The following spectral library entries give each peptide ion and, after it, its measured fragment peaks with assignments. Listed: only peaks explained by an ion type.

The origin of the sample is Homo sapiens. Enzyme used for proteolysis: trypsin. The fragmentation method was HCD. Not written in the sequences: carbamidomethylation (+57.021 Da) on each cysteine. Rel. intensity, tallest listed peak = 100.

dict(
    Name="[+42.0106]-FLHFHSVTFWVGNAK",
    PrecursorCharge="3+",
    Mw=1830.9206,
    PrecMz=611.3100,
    msms=[(120.081, 100, "imm. F"), (389.213, 98, "y4"), (488.282, 82, "y5"), (674.359, 77, "y6"), (440.228, 66, "b3"), (110.071, 58, "imm. H"), (159.091, 55, "imm. W"), (497.249, 51, "b8-H2O++"), (285.133, 43, "internal HF"), (397.191, 40, "b6-H2O++"), (406.195, 35, "b6++"), (793.371, 34, "b6-H2O"), (587.299, 34, "b4"), (362.682, 33, "b5++"), (922.472, 32, "y8"), (162.091, 30, "a1"), (821.422, 30, "y7"), (724.355, 25, "b5"), (129.102, 25, "y1-H2O"), (332.191, 17, "y3"), (811.390, 17, "b6"), (218.150, 17, "y2"), (993.494, 17, "b8-H2O"), (696.357, 16, "a5"), (257.138, 15, "internal HF-CO"), (201.123, 15, "y2-NH3"), (334.153, 15, "internal FW"), (147.113, 14, "y1"), (251.150, 13, "internal LH"), (329.171, 13, "y6-NH3++"), (190.086, 12, "b1")]
)
P(correct): 99%